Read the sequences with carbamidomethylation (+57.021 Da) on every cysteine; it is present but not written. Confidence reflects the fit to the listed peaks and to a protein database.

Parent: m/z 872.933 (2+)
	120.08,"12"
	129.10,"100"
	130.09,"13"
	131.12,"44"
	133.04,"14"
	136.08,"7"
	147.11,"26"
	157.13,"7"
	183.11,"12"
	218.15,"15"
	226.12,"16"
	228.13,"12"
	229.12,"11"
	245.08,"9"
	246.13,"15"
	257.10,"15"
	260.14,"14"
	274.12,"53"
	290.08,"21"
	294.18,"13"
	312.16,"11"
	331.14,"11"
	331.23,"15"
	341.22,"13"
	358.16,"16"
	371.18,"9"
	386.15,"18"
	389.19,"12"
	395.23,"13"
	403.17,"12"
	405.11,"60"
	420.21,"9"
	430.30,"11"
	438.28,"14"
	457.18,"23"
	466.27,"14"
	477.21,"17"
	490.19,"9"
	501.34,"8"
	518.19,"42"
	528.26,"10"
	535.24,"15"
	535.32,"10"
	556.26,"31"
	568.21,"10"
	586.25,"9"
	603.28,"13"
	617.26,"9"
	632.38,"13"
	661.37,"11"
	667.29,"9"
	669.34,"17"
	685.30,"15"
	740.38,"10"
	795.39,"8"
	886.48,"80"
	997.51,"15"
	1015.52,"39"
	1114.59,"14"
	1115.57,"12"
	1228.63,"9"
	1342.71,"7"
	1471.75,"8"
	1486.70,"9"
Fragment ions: 147.11 y1, 218.15 y2, 331.23 y3, 430.30 y4, 501.34 y5, 661.37 y6, 886.48 y8, 1015.52 y9, 1114.59 y10, 1342.71 y12, 1471.75 y13, 274.12 b2, 403.17 b3, 518.19 b4, 129.10 y1-H2O, 130.09 y1-NH3, 997.51 y9-H2O, 246.13 a2, 490.19 a4, 331.14 int(CAV), 358.16 int(EDL), 386.15 int(PQC), 405.11 int(CED), 556.26 int(PQCAV), 669.34 int(PQCAVL), 133.04 imm. C(cam)
ID: LCEDLVEPQCAVLAK
Posterior probability: 99%
Modifications: only the fixed ones | Chemical formula: C74H125N19O25S2 | Explained intensity: 57% | Bonds covered: 12 of 14 | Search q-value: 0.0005 | Protein: Mediator of RNA polymerase II transcription subunit 24 (LOC118277876, A0A2H1WYQ2) | Position in protein: 796-810 | Species: Spodoptera frugiperda | Residues whose order the peaks leave open: L1-C2, P8-Q9

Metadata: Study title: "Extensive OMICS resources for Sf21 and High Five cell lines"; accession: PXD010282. The study covers Spodoptera frugiperda and Trichoplusia ni. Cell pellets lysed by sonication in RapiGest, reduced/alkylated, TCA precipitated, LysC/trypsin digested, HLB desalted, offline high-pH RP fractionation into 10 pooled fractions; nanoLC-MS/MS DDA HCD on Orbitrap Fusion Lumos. Recorded for this sample: strain: Sf21; material: cells; extract: tryptic peptides, high pH reversed-phase prefractionated; method: MaxQuant Andromeda peak list, HCD FTMS. The protease here was trypsin. Multiply charged fragments may be listed at their singly charged m/z, since the data were charge-deconvoluted.